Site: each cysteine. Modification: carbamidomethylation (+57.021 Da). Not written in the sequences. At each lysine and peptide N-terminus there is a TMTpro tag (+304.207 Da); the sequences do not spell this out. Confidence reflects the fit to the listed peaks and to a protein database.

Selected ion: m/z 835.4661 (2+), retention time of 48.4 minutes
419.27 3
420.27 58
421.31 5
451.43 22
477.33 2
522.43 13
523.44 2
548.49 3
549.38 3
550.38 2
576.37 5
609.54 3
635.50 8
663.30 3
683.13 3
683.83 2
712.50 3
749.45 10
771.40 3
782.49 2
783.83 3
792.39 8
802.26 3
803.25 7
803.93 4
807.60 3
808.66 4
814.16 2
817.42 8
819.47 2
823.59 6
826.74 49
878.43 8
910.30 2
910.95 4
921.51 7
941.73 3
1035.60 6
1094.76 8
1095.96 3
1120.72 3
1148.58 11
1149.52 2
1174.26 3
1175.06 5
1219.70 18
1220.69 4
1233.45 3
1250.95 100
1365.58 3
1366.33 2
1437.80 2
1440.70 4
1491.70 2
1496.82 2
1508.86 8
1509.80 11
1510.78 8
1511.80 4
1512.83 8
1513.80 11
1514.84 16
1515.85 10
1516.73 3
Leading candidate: N[+0.9840]GVSEENLAK
Posterior probability: 0.98
Modifications: deamidation on N1
Precursor mass error: -0.2 ppm
Matched intensity: 64%
Bonds covered: 9 of 9
Protein match: Syntaxin-binding protein 2 (STXBP2, Q15833)
Protein positions: 415-424
Organism: Homo sapiens
Fragment ions: {"420.27": "b(1)", "421.31": "b(1) isotope", "451.43": "y(1)", "477.33": "b(2)", "522.43": "y(2)", "523.44": "y(2) isotope", "548.49": "a(3)", "576.37": "b(3)", "663.30": "b(4)", "749.45": "y(4)", "792.39": "b(5)", "826.74": "parent-H2O++", "878.43": "y(5)", "921.51": "b(6)", "1035.60": "b(7)", "1094.76": "y(7)", "1095.96": "y(7) isotope", "1148.58": "b(8)", "1149.52": "b(8) isotope", "1219.70": "b(9)", "1220.69": "b(9) isotope", "1250.95": "y(9)"}

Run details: The sample under study is from Homo sapiens. Recorded for this sample: material: cultured cells; health: pancreatic ductal adenocarcinoma (KRAS mutant); extract: total peptides (global proteome); multiplexed conditions: SCH772984 1 uM vs vehicle (DMSO), 1 h and 24 h; fraction: 8. Proteins were proteolysed with trypsin. Instrument: Orbitrap Fusion Lumos; fragmentation: CID. Fragment tolerance: 0.5 m/z.